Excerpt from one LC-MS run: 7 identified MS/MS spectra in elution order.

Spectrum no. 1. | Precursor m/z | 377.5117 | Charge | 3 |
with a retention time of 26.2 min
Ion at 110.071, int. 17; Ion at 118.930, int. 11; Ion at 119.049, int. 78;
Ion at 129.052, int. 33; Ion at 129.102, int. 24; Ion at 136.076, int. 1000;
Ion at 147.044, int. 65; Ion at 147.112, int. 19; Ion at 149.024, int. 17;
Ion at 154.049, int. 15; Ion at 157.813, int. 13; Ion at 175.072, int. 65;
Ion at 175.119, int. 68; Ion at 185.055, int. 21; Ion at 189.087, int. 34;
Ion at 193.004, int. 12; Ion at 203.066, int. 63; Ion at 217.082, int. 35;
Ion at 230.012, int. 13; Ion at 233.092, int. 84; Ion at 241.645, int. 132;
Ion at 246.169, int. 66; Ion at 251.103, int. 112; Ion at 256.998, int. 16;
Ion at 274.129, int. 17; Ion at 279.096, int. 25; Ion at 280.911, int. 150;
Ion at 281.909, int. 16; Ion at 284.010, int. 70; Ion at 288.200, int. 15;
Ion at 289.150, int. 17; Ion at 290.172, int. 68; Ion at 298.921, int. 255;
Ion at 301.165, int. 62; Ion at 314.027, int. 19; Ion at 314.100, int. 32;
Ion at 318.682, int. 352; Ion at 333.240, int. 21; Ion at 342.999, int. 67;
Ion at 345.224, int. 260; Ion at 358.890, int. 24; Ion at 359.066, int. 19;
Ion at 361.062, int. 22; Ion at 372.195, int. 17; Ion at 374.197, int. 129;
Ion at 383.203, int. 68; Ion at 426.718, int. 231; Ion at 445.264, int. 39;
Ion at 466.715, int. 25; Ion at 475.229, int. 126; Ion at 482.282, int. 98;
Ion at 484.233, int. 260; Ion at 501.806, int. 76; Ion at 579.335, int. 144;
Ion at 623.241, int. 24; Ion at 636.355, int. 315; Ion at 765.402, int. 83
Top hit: YDSEGPHGLR [99%]
PTMs: none
Formula: C48H71N15O17
Mass error: -1.7 ppm
Explained intensity: 72%
Protein match: Gamma-glutamylaminecyclotransferase (GGACT, Q9BVM4)
Protein positions: 137-146
Ion assignments: imm. H = 110.07, imm. Y = 136.08, int. DS-CO = 175.07, y1 = 175.12, int. DS-H2O = 185.06, int. SE-CO = 189.09, int. DS = 203.07, int. SE = 217.08, y4^2 = 241.65, a2 = 251.10, b2 = 279.10, y2 = 288.20, y5^2 = 290.17, y6^2 = 318.68, y3 = 345.22, y7-H2O^2 = 374.20, y7^2 = 383.20, y8^2 = 426.72, y9-H2O^2 = 475.23, y4 = 482.28, y9^2 = 484.23, y5 = 579.34, y6 = 636.36, y7 = 765.40

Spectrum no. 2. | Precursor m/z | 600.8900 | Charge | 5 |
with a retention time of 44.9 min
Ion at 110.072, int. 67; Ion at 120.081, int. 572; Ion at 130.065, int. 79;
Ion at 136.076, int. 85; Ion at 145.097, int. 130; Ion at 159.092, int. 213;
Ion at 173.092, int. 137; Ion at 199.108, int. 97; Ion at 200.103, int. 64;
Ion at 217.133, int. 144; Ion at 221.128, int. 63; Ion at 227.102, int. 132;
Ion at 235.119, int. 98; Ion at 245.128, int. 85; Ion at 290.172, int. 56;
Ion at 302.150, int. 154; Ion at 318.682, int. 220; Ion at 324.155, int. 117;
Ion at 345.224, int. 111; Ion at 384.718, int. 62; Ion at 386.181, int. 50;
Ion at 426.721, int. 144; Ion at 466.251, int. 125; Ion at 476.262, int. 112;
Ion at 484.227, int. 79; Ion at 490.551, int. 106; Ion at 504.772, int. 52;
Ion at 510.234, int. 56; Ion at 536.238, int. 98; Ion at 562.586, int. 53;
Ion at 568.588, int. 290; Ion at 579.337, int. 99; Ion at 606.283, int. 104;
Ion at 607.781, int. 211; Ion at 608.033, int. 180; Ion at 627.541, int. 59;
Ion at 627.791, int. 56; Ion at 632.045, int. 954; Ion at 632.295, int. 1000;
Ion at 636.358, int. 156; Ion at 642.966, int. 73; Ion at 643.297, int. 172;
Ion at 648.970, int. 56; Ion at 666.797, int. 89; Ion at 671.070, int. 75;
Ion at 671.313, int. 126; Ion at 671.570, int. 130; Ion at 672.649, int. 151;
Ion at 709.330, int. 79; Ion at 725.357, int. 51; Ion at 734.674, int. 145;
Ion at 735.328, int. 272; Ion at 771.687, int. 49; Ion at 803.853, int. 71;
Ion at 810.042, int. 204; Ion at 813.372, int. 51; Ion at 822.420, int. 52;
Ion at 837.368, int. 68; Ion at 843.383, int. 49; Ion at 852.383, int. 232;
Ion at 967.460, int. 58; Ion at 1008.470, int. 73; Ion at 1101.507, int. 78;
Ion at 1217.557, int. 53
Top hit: RATFPPEWAQLPHHDSYDSEGPHGLR [99%]
PTMs: none
Formula: C134H190N40O40
Mass error: +2.4 ppm
Explained intensity: 57%
Protein match: Gamma-glutamylaminecyclotransferase (GGACT, Q9BVM4)
Protein positions: 121-146
Ion assignments: imm. H = 110.07, imm. F = 120.08, imm. Y = 136.08, int. AT-CO = 145.10, imm. W = 159.09, int. AT = 173.09, int. PE-CO = 199.11, int. AQ = 200.10, int. FP-CO = 217.13, int. PE = 227.10, int. PH = 235.12, int. FP = 245.13, y5^2 = 290.17, y6^2 = 318.68, int. PPE = 324.16, y3 = 345.22, int. WAQ = 386.18, y8^2 = 426.72, b4 = 476.26, y13^3 = 490.55, int. PPEW = 510.23, y14^3 = 536.24, y15^3 = 568.59, y5 = 579.34, y16^3 = 606.28, y6 = 636.36, y17^3 = 648.97, y12^2 = 666.80, y18^3 = 672.65, int. PPEWAQ = 709.33, int. PEWAQL = 725.36, y19^3 = 734.67, y13^2 = 735.33, y14^2 = 803.85, y21^3 = 810.04, y15-H2O^2 = 843.38, y15^2 = 852.38, y9 = 967.46, y18^2 = 1008.47, y19^2 = 1101.51, y11 = 1217.56

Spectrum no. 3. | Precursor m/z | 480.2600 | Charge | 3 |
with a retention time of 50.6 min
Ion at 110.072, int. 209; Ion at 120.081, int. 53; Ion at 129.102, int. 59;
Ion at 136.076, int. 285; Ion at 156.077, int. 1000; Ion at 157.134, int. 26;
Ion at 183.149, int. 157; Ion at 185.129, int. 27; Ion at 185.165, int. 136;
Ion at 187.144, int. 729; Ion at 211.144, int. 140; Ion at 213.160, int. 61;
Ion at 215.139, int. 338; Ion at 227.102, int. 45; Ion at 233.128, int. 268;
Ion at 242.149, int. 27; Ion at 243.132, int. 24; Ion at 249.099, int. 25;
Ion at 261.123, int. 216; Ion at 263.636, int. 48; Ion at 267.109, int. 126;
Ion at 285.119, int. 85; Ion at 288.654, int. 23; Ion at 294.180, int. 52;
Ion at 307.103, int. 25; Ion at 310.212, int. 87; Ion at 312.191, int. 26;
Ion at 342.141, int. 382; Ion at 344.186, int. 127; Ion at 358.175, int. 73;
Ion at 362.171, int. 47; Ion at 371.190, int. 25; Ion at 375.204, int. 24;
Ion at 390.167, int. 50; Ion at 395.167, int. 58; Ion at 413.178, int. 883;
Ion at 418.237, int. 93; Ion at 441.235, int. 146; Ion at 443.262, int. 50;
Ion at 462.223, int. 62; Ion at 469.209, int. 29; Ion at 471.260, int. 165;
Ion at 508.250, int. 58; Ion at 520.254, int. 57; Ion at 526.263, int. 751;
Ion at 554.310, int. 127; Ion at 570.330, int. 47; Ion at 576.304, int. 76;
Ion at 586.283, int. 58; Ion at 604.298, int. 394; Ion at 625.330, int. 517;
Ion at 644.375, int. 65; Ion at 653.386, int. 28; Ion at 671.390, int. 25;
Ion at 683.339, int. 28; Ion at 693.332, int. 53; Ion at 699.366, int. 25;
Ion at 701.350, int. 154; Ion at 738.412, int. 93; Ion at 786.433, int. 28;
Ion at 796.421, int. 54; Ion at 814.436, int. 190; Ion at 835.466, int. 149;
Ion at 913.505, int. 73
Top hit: TLEPYPLVIAGEH [90%]
PTMs: none
Formula: C67H103N15O20
Mass error: +5.4 ppm
Explained intensity: 91%
Protein match: Gamma-glutamylaminecyclotransferase (GGACT, Q9BVM4)
Protein positions: 36-48
Ion assignments: imm. H = 110.07, imm. Y = 136.08, y1 = 156.08, int. IA-CO = 157.13, int. PL-CO = 183.15, int. IA = 185.13, int. LV-CO = 185.17, a2 = 187.14, int. PL = 211.14, int. LV = 213.16, b2 = 215.14, int. EP = 227.10, int. PY-CO = 233.13, int. IAG = 242.15, int. LE = 243.13, int. PY = 261.12, y5^2 = 263.64, y2-H2O = 267.11, y2 = 285.12, int. PLV = 310.21, y3 = 342.14, b3 = 344.19, int. PYP = 358.18, int. IAGE = 371.19, int. EPY = 390.17, y4-H2O = 395.17, y4 = 413.18, y8^2 = 418.24, b4 = 441.24, int. PYPL = 471.26, y5-H2O = 508.25, y5 = 526.26, int. PYPLV = 570.33, a5 = 576.30, b5-H2O = 586.28, b5 = 604.30, y6 = 625.33, b6-H2O = 683.34, b6 = 701.35, y7 = 738.41, b7-H2O = 796.42, b7 = 814.44, y8 = 835.47, b8 = 913.51

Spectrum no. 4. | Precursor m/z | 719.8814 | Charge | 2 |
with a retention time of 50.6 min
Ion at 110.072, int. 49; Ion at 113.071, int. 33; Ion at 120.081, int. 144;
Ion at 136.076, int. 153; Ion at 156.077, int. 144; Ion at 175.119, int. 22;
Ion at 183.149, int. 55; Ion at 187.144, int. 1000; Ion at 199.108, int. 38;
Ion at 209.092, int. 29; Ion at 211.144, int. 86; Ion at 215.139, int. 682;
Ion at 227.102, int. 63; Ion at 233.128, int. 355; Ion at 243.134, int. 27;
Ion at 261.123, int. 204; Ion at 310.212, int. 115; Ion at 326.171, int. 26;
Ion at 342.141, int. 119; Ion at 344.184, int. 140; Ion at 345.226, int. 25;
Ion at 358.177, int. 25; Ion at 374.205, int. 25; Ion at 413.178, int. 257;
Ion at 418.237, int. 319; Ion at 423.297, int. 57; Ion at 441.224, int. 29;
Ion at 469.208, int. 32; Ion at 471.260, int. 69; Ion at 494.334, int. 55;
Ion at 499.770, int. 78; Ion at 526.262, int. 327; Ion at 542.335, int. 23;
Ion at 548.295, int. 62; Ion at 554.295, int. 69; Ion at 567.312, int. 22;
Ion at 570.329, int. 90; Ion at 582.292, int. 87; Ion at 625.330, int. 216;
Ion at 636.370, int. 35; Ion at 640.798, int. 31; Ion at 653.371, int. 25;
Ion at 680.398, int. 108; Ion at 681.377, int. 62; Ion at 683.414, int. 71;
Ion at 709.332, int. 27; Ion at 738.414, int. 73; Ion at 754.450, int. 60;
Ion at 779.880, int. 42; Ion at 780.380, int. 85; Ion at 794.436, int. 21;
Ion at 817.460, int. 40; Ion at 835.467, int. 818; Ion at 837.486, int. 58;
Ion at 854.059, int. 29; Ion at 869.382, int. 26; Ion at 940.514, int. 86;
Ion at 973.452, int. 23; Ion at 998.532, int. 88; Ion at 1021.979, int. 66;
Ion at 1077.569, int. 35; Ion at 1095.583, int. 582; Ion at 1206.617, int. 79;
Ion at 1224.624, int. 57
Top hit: TLEPYPLVIAGEH [99%]
PTMs: none
Formula: C67H103N15O20
Mass error: -1.5 ppm
Explained intensity: 84%
Protein match: Gamma-glutamylaminecyclotransferase (GGACT, Q9BVM4)
Protein positions: 36-48
Ion assignments: imm. H = 110.07, imm. Y = 136.08, y1 = 156.08, int. PL-CO = 183.15, a2 = 187.14, int. EP-CO = 199.11, int. EP-H2O = 209.09, int. PL = 211.14, b2 = 215.14, int. EP = 227.10, int. PY-CO = 233.13, int. LE = 243.13, int. PY = 261.12, int. PLV = 310.21, b3-H2O = 326.17, y3 = 342.14, b3 = 344.18, int. PYP = 358.18, int. YPL = 374.21, y4 = 413.18, y8^2 = 418.24, int. PLVI = 423.30, int. PYPL = 471.26, int. PLVIA = 494.33, y9^2 = 499.77, y5 = 526.26, y10^2 = 548.30, int. PYPLV = 570.33, y6 = 625.33, int. PYPLVI = 683.41, y7 = 738.41, y8-H2O = 817.46, y8 = 835.47, y9 = 998.53, y10-H2O = 1077.57, y10 = 1095.58, y11-H2O = 1206.62, y11 = 1224.62

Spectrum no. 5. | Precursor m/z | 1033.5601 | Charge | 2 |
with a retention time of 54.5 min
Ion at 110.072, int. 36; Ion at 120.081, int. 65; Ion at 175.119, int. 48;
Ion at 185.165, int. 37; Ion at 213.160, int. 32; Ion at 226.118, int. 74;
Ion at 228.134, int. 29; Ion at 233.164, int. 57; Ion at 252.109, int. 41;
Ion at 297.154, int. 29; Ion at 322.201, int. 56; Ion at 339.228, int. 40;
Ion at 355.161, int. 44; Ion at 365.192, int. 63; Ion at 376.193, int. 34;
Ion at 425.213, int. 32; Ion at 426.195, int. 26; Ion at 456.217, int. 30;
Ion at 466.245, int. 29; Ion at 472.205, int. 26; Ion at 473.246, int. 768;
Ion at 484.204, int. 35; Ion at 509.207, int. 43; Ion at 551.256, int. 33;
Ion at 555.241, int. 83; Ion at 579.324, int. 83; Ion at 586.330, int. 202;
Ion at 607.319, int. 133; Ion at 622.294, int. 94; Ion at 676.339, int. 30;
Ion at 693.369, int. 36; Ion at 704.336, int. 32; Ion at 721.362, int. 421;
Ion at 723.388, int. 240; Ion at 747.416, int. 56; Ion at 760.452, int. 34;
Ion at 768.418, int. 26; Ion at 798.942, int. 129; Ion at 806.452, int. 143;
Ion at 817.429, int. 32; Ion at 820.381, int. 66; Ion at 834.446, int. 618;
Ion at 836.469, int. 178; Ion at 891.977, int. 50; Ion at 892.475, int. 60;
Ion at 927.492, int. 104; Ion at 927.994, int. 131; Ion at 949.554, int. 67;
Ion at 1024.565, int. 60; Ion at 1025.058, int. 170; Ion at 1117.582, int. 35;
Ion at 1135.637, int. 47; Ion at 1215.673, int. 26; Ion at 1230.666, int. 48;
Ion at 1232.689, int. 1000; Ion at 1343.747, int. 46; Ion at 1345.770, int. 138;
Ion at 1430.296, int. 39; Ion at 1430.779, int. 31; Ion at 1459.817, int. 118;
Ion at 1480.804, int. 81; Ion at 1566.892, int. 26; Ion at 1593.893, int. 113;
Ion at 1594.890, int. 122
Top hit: VIAGEHNIPWLLHLPGSGR [90%]
PTMs: none
Formula: C95H148N28O24
Mass error: -8.0 ppm
Explained intensity: 84%
Protein match: Gamma-glutamylaminecyclotransferase (GGACT, Q9BVM4)
Protein positions: 43-61
Ion assignments: imm. H = 110.07, y1 = 175.12, a2 = 185.17, b2 = 213.16, int. NI = 228.13, int. HN = 252.11, int. HNI = 365.19, y4 = 376.19, y5-NH3 = 456.22, y5 = 473.25, a6 = 579.32, y6 = 586.33, b6 = 607.32, a7 = 693.37, b7-NH3 = 704.34, b7 = 721.36, y7 = 723.39, int. PWLLHL = 760.45, y14^2 = 798.94, a8 = 806.45, b8 = 834.45, y8 = 836.47, y16^2 = 891.98, y16^2 13C = 892.48, y17^2 = 927.49, y17^2 13C = 927.99, y9 = 949.55, parent-H2O^2 = 1024.57, parent-NH3^2 = 1025.06, b10 = 1117.58, y10 = 1135.64, y11-NH3 = 1215.67, b11 = 1230.67, y11 = 1232.69, b12 = 1343.75, y12 = 1345.77, y13 = 1459.82, b13 = 1480.80, b14 = 1593.89, b14 13C = 1594.89

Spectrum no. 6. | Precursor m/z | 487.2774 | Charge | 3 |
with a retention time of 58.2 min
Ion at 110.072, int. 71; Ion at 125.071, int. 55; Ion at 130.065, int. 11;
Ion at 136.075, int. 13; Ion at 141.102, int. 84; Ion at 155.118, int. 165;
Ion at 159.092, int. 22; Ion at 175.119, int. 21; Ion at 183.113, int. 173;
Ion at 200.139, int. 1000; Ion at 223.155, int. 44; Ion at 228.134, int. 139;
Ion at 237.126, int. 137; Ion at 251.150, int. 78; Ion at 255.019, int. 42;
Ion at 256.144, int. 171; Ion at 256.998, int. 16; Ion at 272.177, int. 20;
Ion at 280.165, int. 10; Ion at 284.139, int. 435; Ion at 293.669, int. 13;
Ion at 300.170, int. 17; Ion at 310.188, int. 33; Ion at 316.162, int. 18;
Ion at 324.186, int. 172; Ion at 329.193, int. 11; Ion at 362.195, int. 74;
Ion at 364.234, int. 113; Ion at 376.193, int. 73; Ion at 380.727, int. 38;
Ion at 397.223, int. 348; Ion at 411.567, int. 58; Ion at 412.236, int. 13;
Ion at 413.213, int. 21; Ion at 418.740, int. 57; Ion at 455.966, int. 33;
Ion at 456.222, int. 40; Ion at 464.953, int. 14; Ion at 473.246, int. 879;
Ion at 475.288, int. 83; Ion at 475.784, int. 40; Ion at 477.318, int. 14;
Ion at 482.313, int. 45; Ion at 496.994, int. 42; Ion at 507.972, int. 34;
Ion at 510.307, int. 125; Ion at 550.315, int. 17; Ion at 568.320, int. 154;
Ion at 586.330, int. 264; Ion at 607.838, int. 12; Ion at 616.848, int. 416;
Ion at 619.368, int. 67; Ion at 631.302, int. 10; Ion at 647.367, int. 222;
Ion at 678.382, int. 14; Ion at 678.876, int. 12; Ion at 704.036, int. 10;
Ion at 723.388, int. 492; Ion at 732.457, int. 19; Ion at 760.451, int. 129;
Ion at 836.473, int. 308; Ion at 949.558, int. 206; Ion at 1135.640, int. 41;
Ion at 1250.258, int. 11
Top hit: NIPWLLHLPGSGR [99%]
PTMs: none
Formula: C68H106N20O16
Mass error: +0.5 ppm
Explained intensity: 83%
Protein match: Gamma-glutamylaminecyclotransferase (GGACT, Q9BVM4)
Protein positions: 49-61
Ion assignments: imm. H = 110.07, imm. W = 159.09, y1 = 175.12, a2 = 200.14, int. LH-CO = 223.16, b2 = 228.13, y5^2 = 237.13, int. LH = 251.15, int. PW-CO = 256.14, int. WL-CO = 272.18, int. PW = 284.14, y6^2 = 293.67, int. WL = 300.17, y7^2 = 362.20, int. LLH = 364.23, y4 = 376.19, int. IPW = 397.22, y11^3 = 411.57, y8^2 = 418.74, y5-NH3 = 456.22, y5 = 473.25, int. LLHL = 477.32, int. IPWL = 510.31, int. WLLH = 550.32, y10^2 = 568.32, y6 = 586.33, y11-H2O^2 = 607.84, y11^2 = 616.85, int. PWLLH = 647.37, y7 = 723.39, int. PWLLHL = 760.45, y8 = 836.47, y9 = 949.56, y10 = 1135.64

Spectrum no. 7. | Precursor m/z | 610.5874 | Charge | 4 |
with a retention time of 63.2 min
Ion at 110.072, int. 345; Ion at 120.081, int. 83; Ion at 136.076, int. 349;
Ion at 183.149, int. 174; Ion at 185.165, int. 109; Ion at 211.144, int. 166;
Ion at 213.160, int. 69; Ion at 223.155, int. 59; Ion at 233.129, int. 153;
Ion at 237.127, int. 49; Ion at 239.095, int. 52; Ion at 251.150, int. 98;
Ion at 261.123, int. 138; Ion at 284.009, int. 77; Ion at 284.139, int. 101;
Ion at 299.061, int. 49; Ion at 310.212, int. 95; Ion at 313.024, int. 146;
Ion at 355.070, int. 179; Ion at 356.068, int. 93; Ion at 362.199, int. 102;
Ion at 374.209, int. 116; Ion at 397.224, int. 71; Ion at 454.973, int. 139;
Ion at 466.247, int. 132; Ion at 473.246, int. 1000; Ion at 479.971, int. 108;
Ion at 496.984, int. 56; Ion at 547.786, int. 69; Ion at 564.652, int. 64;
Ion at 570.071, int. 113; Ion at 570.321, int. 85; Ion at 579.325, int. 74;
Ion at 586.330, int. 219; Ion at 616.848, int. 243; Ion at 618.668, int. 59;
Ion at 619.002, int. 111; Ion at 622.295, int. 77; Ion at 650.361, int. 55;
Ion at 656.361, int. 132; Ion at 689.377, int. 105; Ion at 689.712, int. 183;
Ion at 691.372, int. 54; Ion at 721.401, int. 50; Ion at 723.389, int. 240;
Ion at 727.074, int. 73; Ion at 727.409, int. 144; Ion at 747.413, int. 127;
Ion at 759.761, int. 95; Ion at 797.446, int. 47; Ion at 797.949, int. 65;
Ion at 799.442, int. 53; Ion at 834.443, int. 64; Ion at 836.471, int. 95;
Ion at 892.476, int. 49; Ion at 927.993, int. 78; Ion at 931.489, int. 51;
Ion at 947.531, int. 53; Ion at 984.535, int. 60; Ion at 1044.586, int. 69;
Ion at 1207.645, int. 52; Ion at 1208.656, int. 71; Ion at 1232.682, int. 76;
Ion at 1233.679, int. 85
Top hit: YPLVIAGEHNIPWLLHLPGSGR [90%]
PTMs: none
Formula: C115H175N31O28
Mass error: -0.7 ppm
Explained intensity: 68%
Protein match: Gamma-glutamylaminecyclotransferase (GGACT, Q9BVM4)
Protein positions: 40-61
Ion assignments: imm. H = 110.07, imm. Y = 136.08, int. PL-CO = 183.15, int. LV-CO = 185.17, int. PL = 211.14, int. LV = 213.16, int. LH-CO = 223.16, a2 = 233.13, y5^2 = 237.13, int. LH = 251.15, b2 = 261.12, int. PW = 284.14, int. PLV = 310.21, y7^2 = 362.20, b3 = 374.21, int. IPW = 397.22, y5 = 473.25, b10^2 = 547.79, y6 = 586.33, y11^2 = 616.85, b16^3 = 618.67, b16^3 13C = 619.00, b17^3 = 656.36, y19^3 = 689.38, y19^3 13C = 689.71, y13-H2O^2 = 721.40, y7 = 723.39, y20^3 = 727.07, y20^3 13C = 727.41, y8 = 836.47, b11 = 1207.65, b11 13C = 1208.66, y11 = 1232.68, y11 13C = 1233.68

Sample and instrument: The sample was sourced from Homo sapiens. For these spectra the fragmentation method was HCD.